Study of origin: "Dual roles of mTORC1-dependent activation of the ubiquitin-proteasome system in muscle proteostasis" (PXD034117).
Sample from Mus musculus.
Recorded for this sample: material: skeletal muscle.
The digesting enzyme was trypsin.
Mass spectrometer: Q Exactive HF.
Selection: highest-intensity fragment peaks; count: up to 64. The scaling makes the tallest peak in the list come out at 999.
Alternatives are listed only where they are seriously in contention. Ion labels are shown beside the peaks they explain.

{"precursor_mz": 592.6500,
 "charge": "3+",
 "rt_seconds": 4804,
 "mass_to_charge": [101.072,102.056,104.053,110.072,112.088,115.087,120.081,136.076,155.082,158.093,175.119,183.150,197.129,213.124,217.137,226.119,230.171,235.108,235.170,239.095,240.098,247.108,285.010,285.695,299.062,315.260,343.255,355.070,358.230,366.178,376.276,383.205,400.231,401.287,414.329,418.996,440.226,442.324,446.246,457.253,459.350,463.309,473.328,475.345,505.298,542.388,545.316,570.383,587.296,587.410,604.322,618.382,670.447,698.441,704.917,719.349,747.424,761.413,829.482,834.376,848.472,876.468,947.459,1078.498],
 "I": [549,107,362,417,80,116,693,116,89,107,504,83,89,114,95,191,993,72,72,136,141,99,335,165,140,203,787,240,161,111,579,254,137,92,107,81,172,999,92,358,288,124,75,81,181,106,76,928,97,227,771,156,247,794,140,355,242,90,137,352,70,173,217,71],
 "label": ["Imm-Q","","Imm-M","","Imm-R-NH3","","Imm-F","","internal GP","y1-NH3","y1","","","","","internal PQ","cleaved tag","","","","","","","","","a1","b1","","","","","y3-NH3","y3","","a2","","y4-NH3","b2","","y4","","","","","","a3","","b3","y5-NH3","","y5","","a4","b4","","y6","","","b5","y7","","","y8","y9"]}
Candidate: [+229.1629]-LVQQMLDDFGPQR
Confidence: almost certain
Monoisotopic mass: 1774.9239 Da
Share of listed intensity explained: 66%
Backbone bonds with an ion: 11 of 12
Source protein: Uroporphyrinogen decarboxylase (Urod, P70697)
Neutral mass: 1774.928 Da